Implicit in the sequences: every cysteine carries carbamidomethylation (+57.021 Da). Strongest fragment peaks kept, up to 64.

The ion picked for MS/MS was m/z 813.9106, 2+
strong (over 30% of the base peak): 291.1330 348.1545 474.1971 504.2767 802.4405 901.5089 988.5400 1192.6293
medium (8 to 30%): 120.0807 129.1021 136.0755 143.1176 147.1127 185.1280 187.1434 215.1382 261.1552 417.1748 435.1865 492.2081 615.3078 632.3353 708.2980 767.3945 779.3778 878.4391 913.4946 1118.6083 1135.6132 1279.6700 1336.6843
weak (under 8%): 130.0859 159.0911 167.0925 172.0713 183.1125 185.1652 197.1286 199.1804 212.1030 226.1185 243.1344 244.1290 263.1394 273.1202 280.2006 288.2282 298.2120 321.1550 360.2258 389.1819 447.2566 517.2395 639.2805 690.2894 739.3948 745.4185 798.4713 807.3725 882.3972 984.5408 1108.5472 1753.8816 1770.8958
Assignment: (+27.99)-YVGSGFSVGLQGSVNK (85%)
Mods: formylation on the N-terminus; Theoretical neutral mass: 1625.8049 Da; Error: +1.1 ppm; Intensity explained: 76%; Neutral mass: 1625.807 Da
Marked peaks: 802.4405 [y8], 988.5400 [y10], 474.1971 [b5-H2O], 348.1545 [b3], 291.1330 [b2], 504.2767 [y5], 901.5089 [y9], 1192.6293 [y12], 120.0807 [Imm-F], 417.1748 [b4-H2O], 261.1552 [y2], 1135.6132 [y11], 129.1021 [y1-H2O], 136.0755 [Imm-Y], 632.3353 [y6], 492.2081 [b5], 1336.6843 [y14], 615.3078 [y6-NH3], 435.1865 [b4], 147.1127 [y1], 1279.6700 [y13], 708.2980 [b7-H2O], 807.3725 [b8-H2O], 447.2566 [y4], 745.4185 [y7], 360.2258 [y3], 273.1202 [b2-H2O], 639.2805 [b6], 244.1290 [y2-NH3], 130.0859 [y1-NH3], 263.1394 [a2], 882.3972 [b9]

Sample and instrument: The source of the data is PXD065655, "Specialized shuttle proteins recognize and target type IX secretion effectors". The sample was sourced from Flavobacterium johnsoniae. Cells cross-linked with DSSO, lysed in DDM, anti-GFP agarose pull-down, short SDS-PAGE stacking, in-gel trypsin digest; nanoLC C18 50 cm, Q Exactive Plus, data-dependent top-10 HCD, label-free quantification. Recorded for this sample: strain: CJ1827 (streptomycin-resistant derivative of ATCC 17061); material: cell lysate; medium: Casitone Yeast Extract (CYE); extract: anti-GFP co-immunoprecipitation after DSSO cross-linking. The proteins underwent trypsin digestion. MS used: Q Exactive Plus. The software merged each recognised isotope cluster into one peak at charge 1.